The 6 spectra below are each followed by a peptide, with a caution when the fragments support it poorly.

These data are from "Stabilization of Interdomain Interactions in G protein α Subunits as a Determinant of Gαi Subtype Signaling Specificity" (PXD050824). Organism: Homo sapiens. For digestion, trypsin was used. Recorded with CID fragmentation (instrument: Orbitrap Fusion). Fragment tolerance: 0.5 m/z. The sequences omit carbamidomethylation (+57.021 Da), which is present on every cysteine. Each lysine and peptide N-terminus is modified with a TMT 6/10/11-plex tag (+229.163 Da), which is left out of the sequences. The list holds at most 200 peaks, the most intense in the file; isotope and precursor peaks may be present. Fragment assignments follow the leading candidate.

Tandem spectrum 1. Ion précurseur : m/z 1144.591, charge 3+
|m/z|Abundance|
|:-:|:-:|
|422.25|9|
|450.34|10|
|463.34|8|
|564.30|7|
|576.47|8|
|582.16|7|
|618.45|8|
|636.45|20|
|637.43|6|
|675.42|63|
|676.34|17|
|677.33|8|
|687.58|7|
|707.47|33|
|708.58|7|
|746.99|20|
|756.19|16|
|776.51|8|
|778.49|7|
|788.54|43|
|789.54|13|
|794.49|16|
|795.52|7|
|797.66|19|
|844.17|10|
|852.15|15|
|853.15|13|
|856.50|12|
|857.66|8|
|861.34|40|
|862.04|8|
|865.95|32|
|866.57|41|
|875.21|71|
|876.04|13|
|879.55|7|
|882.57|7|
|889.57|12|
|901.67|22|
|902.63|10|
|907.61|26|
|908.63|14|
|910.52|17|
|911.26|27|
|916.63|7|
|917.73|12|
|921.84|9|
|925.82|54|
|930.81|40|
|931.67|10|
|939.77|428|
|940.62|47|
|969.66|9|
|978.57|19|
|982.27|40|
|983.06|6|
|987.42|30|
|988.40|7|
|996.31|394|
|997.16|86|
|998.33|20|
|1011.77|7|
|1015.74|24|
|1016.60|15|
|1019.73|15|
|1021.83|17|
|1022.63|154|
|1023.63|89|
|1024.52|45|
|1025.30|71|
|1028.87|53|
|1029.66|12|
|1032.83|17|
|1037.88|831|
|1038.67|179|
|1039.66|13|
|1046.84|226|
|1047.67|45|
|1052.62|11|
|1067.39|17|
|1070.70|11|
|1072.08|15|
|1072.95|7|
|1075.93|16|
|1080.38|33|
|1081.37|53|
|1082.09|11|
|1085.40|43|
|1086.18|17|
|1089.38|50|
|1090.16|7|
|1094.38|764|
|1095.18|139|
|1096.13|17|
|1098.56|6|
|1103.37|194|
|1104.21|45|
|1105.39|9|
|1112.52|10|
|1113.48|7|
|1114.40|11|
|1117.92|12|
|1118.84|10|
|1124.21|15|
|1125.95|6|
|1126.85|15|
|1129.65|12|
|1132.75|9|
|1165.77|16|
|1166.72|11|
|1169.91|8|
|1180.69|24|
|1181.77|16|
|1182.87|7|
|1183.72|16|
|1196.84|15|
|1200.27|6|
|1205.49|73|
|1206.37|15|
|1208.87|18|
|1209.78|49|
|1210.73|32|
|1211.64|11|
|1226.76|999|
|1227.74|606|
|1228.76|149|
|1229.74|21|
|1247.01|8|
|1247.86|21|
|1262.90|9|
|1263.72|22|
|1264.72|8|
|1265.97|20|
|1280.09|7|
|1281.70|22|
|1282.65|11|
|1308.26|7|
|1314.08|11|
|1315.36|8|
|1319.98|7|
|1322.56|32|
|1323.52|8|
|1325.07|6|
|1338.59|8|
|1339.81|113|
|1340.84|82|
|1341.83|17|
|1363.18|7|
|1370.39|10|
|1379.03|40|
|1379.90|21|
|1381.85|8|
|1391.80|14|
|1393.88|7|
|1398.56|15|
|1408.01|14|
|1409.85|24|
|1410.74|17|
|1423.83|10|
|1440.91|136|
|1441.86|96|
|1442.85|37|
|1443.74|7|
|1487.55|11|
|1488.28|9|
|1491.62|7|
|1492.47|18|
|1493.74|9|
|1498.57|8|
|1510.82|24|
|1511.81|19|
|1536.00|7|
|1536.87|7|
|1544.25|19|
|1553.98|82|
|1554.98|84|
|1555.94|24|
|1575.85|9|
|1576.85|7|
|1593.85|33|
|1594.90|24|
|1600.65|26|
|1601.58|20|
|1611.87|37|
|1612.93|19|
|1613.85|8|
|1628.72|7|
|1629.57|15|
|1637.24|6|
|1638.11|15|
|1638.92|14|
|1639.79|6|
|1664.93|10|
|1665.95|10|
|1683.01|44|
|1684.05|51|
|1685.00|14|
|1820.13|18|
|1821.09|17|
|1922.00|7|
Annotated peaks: y6+ 675.42, y7+ 788.54, y9+ 1015.74, y11+ 1226.76, y12+ 1339.81, y13+ 1440.91, y14+ 1553.98, y15+ 1683.01, b4+ 707.47, b6+ 907.61, b7+ 1022.63, b9+ 1180.69, b10+ 1281.70, b15++ 939.77, b16++ 996.31, b17++ 1046.84, b18++ 1103.37, b14-H2O++ 866.57, y6+ M+1 676.34, b4+ M+1 708.58, y7+ M+1 789.54, b6+ M+1 908.63, y9+ M+1 1016.60, b7+ M+1 1023.63, b9+ M+1 1181.77, y11+ M+1 1227.74, b10+ M+1 1282.65, y12+ M+1 1340.84, y13+ M+1 1441.86, y14+ M+1 1554.98, y15+ M+1 1684.05
Suggested sequence: GYWASLDASTQ[Deamidated]TTHELTIPNNLIGCIIGR
Probability correct: 0.55
Not ruled out: GYWASLDASTQTTHELTIPN[Deamidated]NLIGCIIGR 0.20
The fragments leave the site open.

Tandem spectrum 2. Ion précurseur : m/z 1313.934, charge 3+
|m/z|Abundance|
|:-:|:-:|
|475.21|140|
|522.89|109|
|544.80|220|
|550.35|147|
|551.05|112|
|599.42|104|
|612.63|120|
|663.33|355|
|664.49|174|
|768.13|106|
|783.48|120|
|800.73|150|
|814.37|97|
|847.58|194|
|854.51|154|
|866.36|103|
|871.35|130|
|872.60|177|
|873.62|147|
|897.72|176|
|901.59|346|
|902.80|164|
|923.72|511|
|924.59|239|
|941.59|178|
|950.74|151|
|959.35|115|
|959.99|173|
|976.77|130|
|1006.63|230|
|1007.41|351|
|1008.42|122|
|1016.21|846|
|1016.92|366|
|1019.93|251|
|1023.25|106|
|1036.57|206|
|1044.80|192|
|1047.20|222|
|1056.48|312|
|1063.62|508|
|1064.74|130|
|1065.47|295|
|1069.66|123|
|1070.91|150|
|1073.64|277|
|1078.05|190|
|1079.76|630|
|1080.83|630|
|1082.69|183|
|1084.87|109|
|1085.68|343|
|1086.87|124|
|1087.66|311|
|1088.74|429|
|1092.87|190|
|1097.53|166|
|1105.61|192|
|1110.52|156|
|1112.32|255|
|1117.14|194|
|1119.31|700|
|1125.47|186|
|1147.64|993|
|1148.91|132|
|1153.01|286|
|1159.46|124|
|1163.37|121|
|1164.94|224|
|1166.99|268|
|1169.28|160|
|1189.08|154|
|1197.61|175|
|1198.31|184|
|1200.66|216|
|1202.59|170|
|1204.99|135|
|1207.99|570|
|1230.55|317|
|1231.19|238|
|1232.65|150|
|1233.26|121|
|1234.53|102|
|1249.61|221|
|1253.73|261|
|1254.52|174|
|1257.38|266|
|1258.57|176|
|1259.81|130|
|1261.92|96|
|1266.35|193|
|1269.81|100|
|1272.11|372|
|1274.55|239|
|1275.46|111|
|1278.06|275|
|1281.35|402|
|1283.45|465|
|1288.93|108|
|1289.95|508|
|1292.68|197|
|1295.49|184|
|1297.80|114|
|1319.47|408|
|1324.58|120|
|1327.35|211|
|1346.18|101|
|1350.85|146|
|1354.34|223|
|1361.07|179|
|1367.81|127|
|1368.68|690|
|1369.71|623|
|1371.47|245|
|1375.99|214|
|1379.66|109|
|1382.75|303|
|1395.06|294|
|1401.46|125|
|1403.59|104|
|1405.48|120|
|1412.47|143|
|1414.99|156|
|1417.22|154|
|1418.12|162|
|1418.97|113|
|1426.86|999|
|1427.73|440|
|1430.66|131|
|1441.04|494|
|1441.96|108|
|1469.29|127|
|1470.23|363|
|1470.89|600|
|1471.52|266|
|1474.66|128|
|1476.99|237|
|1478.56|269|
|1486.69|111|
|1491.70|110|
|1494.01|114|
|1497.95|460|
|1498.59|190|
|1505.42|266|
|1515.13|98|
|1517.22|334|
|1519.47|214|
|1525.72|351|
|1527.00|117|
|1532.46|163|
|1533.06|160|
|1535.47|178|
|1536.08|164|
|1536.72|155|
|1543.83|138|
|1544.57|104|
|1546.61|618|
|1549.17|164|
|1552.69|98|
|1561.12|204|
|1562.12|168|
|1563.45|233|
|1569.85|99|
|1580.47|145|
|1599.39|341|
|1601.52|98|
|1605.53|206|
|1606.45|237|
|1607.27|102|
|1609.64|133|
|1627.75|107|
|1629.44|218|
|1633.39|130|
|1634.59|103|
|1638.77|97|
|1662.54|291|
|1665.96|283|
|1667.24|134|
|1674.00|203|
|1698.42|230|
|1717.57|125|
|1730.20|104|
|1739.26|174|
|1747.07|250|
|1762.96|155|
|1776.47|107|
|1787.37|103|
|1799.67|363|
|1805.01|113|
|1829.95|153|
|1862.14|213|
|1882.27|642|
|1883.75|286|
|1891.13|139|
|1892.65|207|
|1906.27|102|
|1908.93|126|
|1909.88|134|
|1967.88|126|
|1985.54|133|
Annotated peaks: y3+ 550.35, y4+ 663.33, y6+ 901.59, y7+ 1087.66, y8+ 1202.59, y12+ 1546.61, y20++ 1249.61, y24++ 1505.42, y29++ 1762.96, b6+ 872.60, b8+ 1085.68, b16++ 1016.21, b18++ 1153.01, b21++ 1253.73, b23++ 1368.68, b26++ 1569.85, b6-H2O+ 854.51, y4+ M+1 664.49, b8+ M+1 1086.87
Suggested sequence: IALESEGRPEEQMESDNCSGGDDDWTHLSSK as its M+2 isotope
Probability correct: 0.45
Not ruled out: none

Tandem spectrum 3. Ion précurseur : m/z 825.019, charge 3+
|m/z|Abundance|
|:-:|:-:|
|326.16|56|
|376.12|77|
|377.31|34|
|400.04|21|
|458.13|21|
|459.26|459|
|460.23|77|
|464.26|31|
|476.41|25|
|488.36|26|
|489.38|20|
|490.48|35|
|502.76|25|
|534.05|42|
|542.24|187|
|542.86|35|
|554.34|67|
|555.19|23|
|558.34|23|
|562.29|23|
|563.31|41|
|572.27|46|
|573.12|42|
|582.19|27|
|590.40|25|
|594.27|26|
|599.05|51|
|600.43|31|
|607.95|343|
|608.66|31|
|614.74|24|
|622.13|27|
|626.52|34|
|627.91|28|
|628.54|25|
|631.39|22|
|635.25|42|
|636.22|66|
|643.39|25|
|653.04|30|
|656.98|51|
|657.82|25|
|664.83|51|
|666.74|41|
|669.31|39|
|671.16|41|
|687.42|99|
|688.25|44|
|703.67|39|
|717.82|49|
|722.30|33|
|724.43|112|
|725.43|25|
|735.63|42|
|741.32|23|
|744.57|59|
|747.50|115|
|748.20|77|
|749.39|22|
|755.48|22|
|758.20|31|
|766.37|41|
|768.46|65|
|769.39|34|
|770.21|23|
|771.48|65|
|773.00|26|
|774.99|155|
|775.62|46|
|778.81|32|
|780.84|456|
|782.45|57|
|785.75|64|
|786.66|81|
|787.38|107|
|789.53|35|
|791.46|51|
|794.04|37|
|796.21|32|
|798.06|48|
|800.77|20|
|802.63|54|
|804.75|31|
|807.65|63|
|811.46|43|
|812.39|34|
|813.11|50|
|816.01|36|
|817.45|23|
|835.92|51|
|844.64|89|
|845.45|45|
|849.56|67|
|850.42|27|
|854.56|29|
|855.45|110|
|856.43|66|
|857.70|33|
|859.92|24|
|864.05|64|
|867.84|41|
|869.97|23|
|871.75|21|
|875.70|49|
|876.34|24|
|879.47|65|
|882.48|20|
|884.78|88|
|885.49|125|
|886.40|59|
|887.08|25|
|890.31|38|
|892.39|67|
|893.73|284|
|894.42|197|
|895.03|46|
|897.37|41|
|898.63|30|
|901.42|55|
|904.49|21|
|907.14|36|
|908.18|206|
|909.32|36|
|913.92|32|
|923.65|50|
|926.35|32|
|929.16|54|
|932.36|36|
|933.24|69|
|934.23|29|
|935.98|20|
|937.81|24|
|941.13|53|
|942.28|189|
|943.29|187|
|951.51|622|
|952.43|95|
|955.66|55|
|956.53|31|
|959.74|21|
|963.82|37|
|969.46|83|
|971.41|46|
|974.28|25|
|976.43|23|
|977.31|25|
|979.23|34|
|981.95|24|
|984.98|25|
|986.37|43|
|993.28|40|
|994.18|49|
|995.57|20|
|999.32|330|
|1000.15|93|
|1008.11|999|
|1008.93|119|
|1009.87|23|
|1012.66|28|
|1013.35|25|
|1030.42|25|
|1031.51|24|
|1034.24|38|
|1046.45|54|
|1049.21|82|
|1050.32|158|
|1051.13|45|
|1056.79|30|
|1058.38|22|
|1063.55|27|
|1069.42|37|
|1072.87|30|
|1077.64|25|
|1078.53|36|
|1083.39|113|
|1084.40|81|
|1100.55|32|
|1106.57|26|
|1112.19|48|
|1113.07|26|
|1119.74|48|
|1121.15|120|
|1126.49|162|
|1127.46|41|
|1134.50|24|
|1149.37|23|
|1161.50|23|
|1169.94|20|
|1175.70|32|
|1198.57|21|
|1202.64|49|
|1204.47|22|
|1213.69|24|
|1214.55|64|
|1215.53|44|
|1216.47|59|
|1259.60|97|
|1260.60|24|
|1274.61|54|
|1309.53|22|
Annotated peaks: y4+ 459.26, y6+ 687.42, y12+ 1259.60, b4+ 724.43, b5+ 855.45, b6+ 969.46, b7+ 1083.39, b8+ 1214.55, b8++ 607.95, b13++ 844.64, b14++ 893.73, b16++ 1008.11, b18++ 1121.15, b16-H2O++ 999.32, b15++ or b6-H2O+ 951.51, y4+ M+1 460.23, y6+ M+1 688.25, b4+ M+1 725.43, b5+ M+1 856.43, b7+ M+1 1084.40, b8+ M+1 1215.53, y12+ M+1 1260.60
Suggested sequence: FSEMMNNMGGDEDVDLPEVD
Probability correct: 0.99
Not ruled out: none
Calculated mass: 2472.0334 Da
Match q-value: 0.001

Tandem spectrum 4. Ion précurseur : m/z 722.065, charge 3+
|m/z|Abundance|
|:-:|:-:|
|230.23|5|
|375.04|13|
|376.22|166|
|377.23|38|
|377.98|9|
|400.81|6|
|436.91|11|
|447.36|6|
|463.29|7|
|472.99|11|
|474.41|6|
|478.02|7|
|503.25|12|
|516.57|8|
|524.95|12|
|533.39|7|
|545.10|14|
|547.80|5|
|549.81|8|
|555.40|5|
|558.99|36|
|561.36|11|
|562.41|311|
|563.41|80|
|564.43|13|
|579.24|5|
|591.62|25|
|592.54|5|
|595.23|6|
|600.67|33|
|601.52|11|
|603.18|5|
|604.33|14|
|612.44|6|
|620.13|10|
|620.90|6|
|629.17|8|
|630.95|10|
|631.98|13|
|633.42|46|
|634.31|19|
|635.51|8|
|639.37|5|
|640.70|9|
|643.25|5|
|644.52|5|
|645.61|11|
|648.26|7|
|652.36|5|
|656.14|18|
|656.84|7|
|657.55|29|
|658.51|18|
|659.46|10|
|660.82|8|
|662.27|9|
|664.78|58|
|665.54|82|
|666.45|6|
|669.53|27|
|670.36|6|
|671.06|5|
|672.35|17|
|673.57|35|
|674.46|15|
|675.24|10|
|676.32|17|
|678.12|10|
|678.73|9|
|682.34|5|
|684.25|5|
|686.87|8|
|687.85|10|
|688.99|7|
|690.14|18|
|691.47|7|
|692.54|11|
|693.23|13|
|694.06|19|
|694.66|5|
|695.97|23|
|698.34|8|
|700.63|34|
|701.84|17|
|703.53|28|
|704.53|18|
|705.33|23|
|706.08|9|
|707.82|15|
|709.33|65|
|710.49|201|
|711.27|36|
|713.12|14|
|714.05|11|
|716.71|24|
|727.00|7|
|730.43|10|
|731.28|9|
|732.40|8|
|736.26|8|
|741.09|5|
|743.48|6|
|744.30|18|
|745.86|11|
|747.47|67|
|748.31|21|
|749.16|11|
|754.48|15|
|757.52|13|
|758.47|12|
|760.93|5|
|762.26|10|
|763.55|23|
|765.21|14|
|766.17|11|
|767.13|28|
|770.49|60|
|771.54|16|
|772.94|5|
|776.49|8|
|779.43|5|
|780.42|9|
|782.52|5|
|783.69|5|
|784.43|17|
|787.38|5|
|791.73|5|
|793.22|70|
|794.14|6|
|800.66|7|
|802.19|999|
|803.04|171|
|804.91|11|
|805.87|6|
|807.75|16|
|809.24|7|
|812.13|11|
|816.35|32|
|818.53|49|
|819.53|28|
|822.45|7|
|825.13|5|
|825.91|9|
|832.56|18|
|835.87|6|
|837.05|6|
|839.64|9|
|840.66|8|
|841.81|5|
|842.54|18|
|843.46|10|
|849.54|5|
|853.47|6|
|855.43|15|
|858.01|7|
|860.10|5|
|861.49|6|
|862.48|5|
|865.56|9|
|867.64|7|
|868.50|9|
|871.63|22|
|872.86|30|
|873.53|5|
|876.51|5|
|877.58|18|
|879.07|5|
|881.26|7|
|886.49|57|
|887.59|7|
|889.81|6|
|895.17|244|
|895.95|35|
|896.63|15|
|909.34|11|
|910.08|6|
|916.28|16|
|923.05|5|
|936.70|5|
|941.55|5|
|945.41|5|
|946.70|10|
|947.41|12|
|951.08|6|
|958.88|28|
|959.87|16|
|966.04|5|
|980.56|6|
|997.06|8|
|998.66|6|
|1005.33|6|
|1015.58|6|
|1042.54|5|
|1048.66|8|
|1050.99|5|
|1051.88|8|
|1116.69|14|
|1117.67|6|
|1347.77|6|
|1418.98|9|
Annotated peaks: y1+ 376.22, y2+ 562.41, y3+ 633.42, y4+ 747.47, y5+ 818.53, b3+ 657.55, b4+ 770.49, b5+ 871.63, b8++ 558.99, b11++ 709.33, b13++ 802.19, b11-H2O++ 700.63, b14++ or y14-H2O++ 895.17, y1+ M+1 377.23, y2+ M+1 563.41, y3+ M+1 634.31, y4+ M+1 748.31, b4+ M+1 771.54, y5+ M+1 819.53
Suggested sequence: QWLLTSGTTEANAWK
Probability correct: 0.99
Not ruled out: none
Calculated mass: 2163.1730 Da
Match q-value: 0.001

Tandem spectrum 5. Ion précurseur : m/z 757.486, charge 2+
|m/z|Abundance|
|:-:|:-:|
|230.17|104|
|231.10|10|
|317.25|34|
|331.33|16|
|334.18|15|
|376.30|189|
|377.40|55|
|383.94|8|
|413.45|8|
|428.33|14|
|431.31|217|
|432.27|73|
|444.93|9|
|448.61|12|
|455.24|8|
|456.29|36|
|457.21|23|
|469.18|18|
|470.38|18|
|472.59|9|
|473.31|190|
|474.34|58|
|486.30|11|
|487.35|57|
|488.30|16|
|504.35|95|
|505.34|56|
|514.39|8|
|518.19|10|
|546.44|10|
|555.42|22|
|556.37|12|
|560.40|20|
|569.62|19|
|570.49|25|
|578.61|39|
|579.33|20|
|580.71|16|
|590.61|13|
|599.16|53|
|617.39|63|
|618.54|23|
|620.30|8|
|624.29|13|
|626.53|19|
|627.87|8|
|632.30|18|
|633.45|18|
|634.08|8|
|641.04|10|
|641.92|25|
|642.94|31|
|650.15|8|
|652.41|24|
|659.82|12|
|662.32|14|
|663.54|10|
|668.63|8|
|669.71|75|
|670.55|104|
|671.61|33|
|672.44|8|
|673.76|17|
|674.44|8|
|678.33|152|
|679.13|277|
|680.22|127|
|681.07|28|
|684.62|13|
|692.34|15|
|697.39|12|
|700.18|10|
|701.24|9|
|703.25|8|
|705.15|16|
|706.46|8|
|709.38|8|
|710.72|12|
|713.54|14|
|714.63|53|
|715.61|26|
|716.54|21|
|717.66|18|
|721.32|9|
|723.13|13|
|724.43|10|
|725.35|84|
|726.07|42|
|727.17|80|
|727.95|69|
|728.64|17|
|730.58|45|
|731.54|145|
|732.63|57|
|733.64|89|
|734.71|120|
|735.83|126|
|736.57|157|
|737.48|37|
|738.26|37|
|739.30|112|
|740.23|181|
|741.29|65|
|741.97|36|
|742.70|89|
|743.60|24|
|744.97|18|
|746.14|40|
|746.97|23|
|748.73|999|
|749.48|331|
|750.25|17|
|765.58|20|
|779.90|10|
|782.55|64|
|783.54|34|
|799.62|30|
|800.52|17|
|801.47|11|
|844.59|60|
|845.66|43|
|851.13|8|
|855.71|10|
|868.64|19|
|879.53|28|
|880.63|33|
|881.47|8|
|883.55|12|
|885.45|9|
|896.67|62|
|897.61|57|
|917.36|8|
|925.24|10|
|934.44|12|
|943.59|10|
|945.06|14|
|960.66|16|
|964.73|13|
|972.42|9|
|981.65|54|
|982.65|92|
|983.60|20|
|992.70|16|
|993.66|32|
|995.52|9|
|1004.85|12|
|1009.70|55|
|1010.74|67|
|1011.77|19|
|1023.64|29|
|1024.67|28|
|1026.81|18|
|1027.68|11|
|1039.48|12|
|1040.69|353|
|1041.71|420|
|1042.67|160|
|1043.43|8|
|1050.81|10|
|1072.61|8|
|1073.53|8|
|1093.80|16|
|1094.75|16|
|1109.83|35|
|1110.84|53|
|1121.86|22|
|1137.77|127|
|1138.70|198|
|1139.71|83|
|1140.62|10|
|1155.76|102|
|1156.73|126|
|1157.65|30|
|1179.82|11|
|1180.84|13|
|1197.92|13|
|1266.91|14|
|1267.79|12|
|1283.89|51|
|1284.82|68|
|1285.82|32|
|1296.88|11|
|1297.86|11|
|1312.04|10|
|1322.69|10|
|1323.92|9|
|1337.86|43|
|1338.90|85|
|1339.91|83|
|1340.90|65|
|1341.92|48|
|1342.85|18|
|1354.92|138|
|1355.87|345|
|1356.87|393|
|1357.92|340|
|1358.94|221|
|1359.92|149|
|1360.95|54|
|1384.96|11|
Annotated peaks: y1+ 376.30, y2+ 504.35, y3+ 617.39, y4+ 731.54, y5+ 844.59, y7+ 1040.69, b1+ 317.25, b2+ 473.31, b3+ 570.49, b5+ 782.55, b6+ 896.67, b7+ 1009.70, b8+ 1137.77, y2-NH3+ 487.35, y7-NH3+ 1023.64, b2-NH3+ 456.29, b4-NH3+ 652.41, b6-NH3+ 879.53, a7+ 981.65, y1+ M+1 377.40, b2+ M+1 474.34, y2-NH3+ M+1 488.30, y3+ M+1 618.54, y4+ M+1 732.63, b5+ M+1 783.54
Suggested sequence: SRPVINIQK as its M+1 isotope
Probability correct: 0.99
Not ruled out: none
Calculated mass: 1511.9553 Da
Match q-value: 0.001

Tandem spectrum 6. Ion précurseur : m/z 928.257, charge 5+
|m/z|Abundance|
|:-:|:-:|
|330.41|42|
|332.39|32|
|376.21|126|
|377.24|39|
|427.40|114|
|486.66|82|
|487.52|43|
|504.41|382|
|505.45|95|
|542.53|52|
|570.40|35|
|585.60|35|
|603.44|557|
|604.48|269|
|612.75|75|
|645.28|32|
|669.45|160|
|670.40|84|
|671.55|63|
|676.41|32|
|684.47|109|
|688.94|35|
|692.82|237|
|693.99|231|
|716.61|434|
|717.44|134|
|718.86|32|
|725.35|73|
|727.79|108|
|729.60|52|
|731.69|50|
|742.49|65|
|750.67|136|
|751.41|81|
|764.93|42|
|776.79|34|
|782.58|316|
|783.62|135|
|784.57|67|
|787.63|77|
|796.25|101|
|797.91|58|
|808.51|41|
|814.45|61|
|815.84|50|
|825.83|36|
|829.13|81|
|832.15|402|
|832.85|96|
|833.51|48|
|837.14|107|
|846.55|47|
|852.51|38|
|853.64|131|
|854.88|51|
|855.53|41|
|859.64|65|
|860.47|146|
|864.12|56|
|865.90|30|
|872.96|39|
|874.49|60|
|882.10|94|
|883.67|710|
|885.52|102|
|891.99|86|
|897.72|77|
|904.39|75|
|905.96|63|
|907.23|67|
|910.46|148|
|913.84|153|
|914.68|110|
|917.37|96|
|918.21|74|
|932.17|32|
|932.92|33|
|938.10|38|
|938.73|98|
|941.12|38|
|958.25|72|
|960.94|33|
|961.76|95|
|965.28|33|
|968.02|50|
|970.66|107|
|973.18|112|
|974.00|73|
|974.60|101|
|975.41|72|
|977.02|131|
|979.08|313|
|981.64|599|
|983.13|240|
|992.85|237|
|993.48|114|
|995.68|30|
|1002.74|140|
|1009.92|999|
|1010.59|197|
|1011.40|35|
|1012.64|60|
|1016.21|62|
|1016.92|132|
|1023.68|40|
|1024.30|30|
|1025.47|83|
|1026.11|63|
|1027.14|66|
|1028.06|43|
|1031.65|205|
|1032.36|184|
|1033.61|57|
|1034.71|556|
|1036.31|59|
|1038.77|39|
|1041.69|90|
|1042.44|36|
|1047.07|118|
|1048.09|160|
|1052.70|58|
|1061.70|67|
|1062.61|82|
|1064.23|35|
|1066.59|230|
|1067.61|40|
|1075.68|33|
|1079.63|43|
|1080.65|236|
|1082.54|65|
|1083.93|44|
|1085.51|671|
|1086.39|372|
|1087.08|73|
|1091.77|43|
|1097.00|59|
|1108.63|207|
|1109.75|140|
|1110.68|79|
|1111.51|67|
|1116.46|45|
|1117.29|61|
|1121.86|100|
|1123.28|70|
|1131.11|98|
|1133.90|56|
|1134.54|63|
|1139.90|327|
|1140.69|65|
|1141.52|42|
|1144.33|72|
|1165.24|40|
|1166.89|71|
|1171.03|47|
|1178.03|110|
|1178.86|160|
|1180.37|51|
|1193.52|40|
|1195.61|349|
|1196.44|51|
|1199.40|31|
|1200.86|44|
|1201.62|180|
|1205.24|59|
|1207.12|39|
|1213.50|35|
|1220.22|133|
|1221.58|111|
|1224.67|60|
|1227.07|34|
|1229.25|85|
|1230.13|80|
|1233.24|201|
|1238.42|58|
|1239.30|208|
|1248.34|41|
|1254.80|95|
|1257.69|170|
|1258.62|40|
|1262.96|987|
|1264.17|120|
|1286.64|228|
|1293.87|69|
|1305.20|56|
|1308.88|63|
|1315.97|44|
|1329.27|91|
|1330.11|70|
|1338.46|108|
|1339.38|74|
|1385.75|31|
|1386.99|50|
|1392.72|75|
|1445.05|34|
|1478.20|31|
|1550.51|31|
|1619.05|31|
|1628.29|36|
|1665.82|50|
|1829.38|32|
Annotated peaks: y1+ 376.21, y2+ 504.41, y3+ 603.44, y4+ 716.61, y5+ 853.64, y5++ 427.40, y9+ 1221.58, y11++ 750.67, y12++ 832.15, b4+ 570.40, b5+ 669.45, b6+ 782.58, b16++ 974.60, b17++ 1031.65, b19++ 1178.86, b20++ 1229.25, b22++ 1338.46, b24+++ 992.85, b25+++ 1047.07, b26+++ 1085.51, b27+++ 1139.90, b20-H2O++ 1220.22, b22-H2O++ 1329.27, y1+ M+1 377.24, y2+ M+1 505.45, y3+ M+1 604.48, b5+ M+1 670.40, y4+ M+1 717.44, b6+ M+1 783.62
Suggested sequence: LGGIVLPN[Deamidated]DGQCHLENNMYTMSHYYDYPSIAHLVQK
Probability correct: 0.50
Not ruled out: LGGIVLPNDGQ[Deamidated]CHLENNMYTMSHYYDYPSIAHLVQK 0.20; LGGIVLPNDGQCHLENN[Deamidated]MYTMSHYYDYPSIAHLVQK 0.15; LGGIVLPNDGQCHLEN[Deamidated]NMYTMSHYYDYPSIAHLVQK 0.10
The fragments leave the site open.